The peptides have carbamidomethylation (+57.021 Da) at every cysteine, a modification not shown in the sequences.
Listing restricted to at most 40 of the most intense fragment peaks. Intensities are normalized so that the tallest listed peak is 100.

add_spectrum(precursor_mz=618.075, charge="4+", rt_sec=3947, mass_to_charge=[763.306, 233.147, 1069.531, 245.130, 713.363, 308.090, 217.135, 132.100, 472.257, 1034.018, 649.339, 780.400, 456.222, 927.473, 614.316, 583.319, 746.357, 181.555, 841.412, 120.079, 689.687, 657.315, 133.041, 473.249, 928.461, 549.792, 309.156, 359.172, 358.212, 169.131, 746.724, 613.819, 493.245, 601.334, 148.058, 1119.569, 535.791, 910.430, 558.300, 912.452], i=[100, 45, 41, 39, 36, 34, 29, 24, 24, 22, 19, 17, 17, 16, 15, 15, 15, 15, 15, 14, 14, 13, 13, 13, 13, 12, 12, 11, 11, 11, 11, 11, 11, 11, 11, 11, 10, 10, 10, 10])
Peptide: KRDSPIQCIQAIAENRADAVTL - 90%
Theoretical neutral mass: 2468.2806 Da | Intensity explained: 36% | Cleavages seen: 8 of 21 | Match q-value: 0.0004 | Organism: Homo sapiens | Measured neutral mass: 2468.271 Da | Order taken from the database: K1-C8, I12-D18
Explained peaks: 132.100 y1; 133.041 Imm-C(cam); 233.147 y2; 456.222 internal RDSP; 493.245 b8 2+; 549.792 b9 2+; 613.819 b10 2+; 614.316 b10 2+ isotope; 649.339 b11 2+; 689.687 b18 3+; 713.363 b19 3+; 1034.018 b18 2+; 1069.531 b19 2+

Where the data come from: This sample is of Homo sapiens origin. Endogenous (native) tear fluid peptides were profiled to characterise circulating O-glycopeptides and how O-glycan proximity affects proteolytic cleavage. Tear fluid from two individual donors and one pooled sample was analysed label-free without enzymatic digestion. Conditions of this sample: material: tear fluid; extract: endogenous peptides (10 kDa filtrate). Protease digestion: not performed. Acquisition: HCD on Orbitrap Eclipse.